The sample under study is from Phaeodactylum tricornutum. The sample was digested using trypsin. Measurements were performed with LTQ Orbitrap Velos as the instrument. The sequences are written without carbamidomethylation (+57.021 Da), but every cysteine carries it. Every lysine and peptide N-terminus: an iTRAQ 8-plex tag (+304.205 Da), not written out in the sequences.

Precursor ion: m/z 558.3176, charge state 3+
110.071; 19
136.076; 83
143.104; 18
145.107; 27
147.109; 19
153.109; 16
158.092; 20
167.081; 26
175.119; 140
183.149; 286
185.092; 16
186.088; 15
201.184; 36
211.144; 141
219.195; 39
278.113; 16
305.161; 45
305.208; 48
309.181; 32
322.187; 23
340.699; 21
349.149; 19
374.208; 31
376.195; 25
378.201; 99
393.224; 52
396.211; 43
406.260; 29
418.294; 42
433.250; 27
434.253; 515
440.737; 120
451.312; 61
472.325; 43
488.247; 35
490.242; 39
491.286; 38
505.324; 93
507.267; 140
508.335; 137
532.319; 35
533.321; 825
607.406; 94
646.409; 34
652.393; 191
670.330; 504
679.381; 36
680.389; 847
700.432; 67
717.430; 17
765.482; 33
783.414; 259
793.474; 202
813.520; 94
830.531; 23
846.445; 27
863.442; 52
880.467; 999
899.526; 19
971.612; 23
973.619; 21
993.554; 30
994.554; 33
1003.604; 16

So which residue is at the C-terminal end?
The residue is arginine (R).

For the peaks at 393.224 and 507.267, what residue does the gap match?
The separation is 114.043, consistent with asparagine (N) at residue mass 114.043.

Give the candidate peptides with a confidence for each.
1. EVFLPLYNAFR 99%

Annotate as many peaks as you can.
175.119 [y1], 322.187 [y2], 393.224 [y3], 507.267 [y4], 670.330 [y5], 783.414 [y6], 880.467 [y7], 440.737 [y7(2+)], 993.554 [y8], 434.253 [b1], 533.321 [b2], 680.389 [b3], 793.474 [b4], 1003.604 [b6], 158.092 [y1-NH3], 305.161 [y2-NH3], 376.195 [y3-NH3], 490.242 [y4-NH3], 863.442 [y7-NH3], 406.260 [a1], 505.324 [a2], 652.393 [a3], 765.482 [a4], 183.149 [internal-LP-CO], 186.088 [internal-NA], 211.144 [internal-LP], 278.113 [internal-YN], 349.149 [internal-YNA], 374.208 [internal-PLY], 488.247 [internal-PLYN], 136.076 [Y immonium], 994.554 [y8 isotope]

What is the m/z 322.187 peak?
Assignment for m/z 322.187: y2, i.e. the last 2 residues (FR), charge 1+.

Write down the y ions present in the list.
y1, y2, y3, y4, y5, y6, y7 and y8.